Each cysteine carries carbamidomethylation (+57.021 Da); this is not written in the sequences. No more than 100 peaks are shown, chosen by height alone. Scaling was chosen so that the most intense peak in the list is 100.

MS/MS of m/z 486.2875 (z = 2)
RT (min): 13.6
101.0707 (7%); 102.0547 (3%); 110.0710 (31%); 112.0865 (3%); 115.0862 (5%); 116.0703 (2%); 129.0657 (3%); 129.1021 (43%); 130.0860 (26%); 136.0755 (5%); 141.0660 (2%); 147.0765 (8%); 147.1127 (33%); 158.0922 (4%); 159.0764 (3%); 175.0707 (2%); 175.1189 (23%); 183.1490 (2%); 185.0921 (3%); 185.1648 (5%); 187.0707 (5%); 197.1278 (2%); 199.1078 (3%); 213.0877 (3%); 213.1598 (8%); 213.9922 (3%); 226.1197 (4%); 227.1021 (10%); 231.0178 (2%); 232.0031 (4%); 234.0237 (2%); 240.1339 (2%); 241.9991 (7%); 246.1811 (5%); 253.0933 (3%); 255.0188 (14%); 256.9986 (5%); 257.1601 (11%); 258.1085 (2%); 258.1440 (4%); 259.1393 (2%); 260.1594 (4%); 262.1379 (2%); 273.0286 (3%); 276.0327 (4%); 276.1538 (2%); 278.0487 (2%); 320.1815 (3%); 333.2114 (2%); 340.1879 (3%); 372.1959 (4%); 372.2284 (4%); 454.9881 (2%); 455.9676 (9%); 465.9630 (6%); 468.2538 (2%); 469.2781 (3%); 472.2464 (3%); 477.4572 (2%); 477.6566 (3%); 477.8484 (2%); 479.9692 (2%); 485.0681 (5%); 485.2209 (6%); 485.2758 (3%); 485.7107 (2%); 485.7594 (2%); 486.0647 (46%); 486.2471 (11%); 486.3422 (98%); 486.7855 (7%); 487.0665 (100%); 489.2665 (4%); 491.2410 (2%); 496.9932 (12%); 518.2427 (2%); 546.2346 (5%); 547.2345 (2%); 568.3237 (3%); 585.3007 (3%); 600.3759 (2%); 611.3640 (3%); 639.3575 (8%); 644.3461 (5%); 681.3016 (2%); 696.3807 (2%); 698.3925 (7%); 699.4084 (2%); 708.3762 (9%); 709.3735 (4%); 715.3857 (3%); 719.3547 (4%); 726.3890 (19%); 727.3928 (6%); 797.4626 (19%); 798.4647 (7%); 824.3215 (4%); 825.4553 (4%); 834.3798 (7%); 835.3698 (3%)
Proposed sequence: TNRPVASVK 0.98
Modified residues: none
Theoretical neutral mass: 970.5560 Da
Explained intensity: 27%
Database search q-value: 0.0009
Order not fixed by the main ion series: T1-R3, P4-V5
Ion assignments:
* 147.11 = y1
* 246.18 = y2
* 333.21 = y3
* 600.38 = y6
* 372.20 = b3
* 568.32 = b5
* 639.36 = b6
* 320.18 = b6 2+
* 726.39 = b7
* 825.46 = b8
* 129.10 = y1-H2O
* 130.09 = y1-NH3
* 276.15 = b5-NH3 2+
* 708.38 = b7-H2O
* 611.36 = a6
* 698.39 = a7
* 797.46 = a8
* 240.13 = internal VAS-H2O
* 258.14 = internal VAS
* 112.09 = Imm-R-NH3
* 709.37 = b7-H2O isotope
* 727.39 = b7 isotope
* 798.46 = a8 isotope

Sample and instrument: Cleaved with trypsin. The mass spectrometer used was LTQ Orbitrap Velos, with HCD as the fragmentation method.